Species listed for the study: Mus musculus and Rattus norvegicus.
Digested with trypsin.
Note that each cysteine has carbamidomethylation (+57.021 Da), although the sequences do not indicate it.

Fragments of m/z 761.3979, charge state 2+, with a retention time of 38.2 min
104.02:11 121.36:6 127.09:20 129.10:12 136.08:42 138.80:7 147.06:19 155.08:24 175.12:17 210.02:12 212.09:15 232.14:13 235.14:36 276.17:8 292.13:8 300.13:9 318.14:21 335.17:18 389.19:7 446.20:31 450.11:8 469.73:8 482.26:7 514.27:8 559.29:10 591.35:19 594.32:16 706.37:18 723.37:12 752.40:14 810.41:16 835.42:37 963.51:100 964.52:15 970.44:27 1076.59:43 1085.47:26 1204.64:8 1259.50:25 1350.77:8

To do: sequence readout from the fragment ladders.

Since the precursor at m/z 761.3979 has charge 2+, its neutral mass is 1520.781 Da.

y-ion ladder, read starting at the C-terminus, from H2O plus a proton (19.018):
y1 175.12: +156.10 = R
y2 276.17: +101.05 = T
y ion 591.35: +315.18 = a gap of unknown composition
y ion 706.37: +115.02 = D
y ion 835.42: +129.05 = E
y ion 963.51: +128.09 = K
y ion 1076.59: +113.08 = L/I
y ion 1204.64: +128.05 = Q
Final y -> MH+: 317.15 = a gap of unknown composition

b series, N-terminal residue first, counted from a proton (1.007):
b2 155.08: +154.07 = a gap consistent with G + P
b3 318.14: +163.06 = Y
b4 446.20: +128.06 = Q
b5 559.29: +113.09 = L/I

So far the sequence reads <gap 154.07>YQLKED<gap 315.18>TR, with masses in place of the unread parts. Any L could be I.

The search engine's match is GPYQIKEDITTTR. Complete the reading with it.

Gap 154.07 -> GP (154.074)
Gap 315.18 -> ITT (315.179)
The peptide's calculated mass is 1520.783 Da.

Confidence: 99%
Fragment assignments:
* 963.51 = y8
* 1076.59 = y9
* 136.08 = Y immonium
* 835.42 = y7
* 446.20 = b4
* 155.08 = b2
* 318.14 = b3
* 127.09 = a2
* 591.35 = y5
* 706.37 = y6
* 175.12 = y1
* 594.32 = y10-NH3++
* 752.40 = precursor-H2O++
* 559.29 = b5
* 300.13 = b3-H2O
* 514.27 = b9-NH3++
* 1204.64 = y10
* 276.17 = y2
* 482.26 = y8++